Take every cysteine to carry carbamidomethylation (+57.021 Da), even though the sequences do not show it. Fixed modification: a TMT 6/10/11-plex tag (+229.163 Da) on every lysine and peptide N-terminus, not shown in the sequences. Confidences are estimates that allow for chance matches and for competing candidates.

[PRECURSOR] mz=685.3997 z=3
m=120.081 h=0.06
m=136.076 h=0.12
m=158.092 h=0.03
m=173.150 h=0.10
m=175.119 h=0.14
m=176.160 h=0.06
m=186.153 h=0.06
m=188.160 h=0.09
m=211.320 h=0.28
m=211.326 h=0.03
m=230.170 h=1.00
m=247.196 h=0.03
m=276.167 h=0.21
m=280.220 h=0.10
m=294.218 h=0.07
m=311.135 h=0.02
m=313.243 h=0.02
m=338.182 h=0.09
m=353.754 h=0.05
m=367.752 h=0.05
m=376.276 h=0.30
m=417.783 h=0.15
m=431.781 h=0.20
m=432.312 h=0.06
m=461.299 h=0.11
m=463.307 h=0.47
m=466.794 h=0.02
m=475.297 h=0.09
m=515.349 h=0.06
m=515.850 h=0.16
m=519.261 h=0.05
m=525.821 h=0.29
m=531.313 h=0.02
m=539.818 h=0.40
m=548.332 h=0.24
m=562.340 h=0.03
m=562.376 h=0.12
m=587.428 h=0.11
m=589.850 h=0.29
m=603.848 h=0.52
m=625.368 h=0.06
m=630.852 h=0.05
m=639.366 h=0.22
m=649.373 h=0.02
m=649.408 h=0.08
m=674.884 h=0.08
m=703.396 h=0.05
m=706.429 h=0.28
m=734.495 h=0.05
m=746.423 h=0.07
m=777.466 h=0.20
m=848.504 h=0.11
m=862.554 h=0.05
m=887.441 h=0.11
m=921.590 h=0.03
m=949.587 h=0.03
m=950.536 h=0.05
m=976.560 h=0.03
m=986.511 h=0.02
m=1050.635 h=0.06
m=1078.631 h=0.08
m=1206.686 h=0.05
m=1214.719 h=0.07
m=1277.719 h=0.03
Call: KFQSEQAAGSVSK [99%]
Mods: only the fixed ones; Chemical formula: C82[13C]12H155N20[15N]3O27; Theoretical neutral mass: 2053.1776 Da; Share of listed intensity explained: 59%; Bonds covered: 12 of 12; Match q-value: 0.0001; Neutral mass: 2053.177 Da
Annotated peaks:
imm F	120.08
intact tag	230.17
b1++	294.22
b2++	367.75
y1+	376.28
b3++	431.78
y2+	463.31
b4++	475.30
b5++	539.82
y3+	562.38
b1+	587.43
b6++	603.85
b7-NH3++	630.85
b7++	639.37
y4+	649.41
b8++	674.88
b9++	703.40
y5+	706.43
b2+	734.50
y6+	777.47
y7+	848.50
b3+	862.55
a4+	921.59
b4+	949.59
y8+	976.56
a5+	1050.64
b5+	1078.63
b6+	1206.69
b7+	1277.72

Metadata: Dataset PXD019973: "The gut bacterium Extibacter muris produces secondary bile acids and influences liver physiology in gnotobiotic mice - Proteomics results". Taxon: Mus musculus. Digestion enzyme: trypsin. Measured on Q Exactive HF.